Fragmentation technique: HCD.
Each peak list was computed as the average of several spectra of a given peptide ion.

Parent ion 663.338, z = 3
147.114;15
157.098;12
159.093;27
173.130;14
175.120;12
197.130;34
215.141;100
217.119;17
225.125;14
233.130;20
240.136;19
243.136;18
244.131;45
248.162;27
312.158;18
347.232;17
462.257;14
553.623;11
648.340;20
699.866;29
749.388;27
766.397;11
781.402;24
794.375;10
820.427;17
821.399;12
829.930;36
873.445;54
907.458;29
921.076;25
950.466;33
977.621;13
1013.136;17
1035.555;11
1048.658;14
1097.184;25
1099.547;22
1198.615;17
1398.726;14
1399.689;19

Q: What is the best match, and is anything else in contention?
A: EISPYSIVGLSATWDVTK with a sodium ion in place of a proton (+21.982 Da) (unlocalised)
Reliability: 99%

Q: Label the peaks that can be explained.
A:
  147.114 y1
  157.098 int(VG)
  159.093 imm. W
  215.141 a2
  225.125 b2-H2O
  243.136 b2
  248.162 y2
  312.158 b3-H2O
  347.232 y3
  553.623 y15 3+
  699.866 y13 2+
  781.402 y14 2+
  829.930 y15 2+
  873.445 y16 2+
  1099.547 y10
  1198.615 y11
  1398.726 y13